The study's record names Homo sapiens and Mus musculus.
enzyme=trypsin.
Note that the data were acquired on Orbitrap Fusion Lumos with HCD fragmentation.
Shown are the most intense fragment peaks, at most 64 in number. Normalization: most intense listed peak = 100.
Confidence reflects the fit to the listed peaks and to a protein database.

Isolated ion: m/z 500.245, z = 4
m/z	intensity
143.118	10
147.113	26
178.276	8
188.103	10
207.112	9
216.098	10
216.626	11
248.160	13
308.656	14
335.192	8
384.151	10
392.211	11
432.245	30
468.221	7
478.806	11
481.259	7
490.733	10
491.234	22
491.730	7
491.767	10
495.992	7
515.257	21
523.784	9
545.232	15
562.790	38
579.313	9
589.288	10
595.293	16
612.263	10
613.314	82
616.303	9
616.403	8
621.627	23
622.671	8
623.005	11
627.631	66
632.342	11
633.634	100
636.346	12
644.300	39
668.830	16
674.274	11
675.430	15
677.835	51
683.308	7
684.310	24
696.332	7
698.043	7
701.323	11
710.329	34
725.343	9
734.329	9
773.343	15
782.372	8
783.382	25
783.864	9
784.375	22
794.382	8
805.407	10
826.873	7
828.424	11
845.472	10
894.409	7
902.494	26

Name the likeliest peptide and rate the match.
VDRGSEETYRPEFPSTK [0.99]

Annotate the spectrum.
y_1 = 147.113 | y_2 = 248.160 | y_3 = 335.192 | y_4 = 432.245 | y_4(2+) = 216.626 | y_5 = 579.313 | y_7 = 805.407 | y_8(2+) = 481.259 | y_9(2+) = 562.790 | y_10(2+) = 613.314 | y_11(2+) = 677.835 | y_15(3+) = 595.293 | y_16(3+) = 633.634 | b_5 = 515.257 | b_6 = 644.300 | b_7 = 773.343 | b_12(2+) = 710.329 | b_13(2+) = 783.864 | y_11-18(2+) = 668.830 | b_12-18(2+) = 701.323 | a_6 = 616.303 | prec-17(4+) = 495.992

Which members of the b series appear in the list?
b5, b6, b7, b12 and b13.

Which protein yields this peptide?
Ubiquitin carboxyl-terminal hydrolase 54 (USP54, Q70EL1, Homo sapiens), residues 1110 to 1126.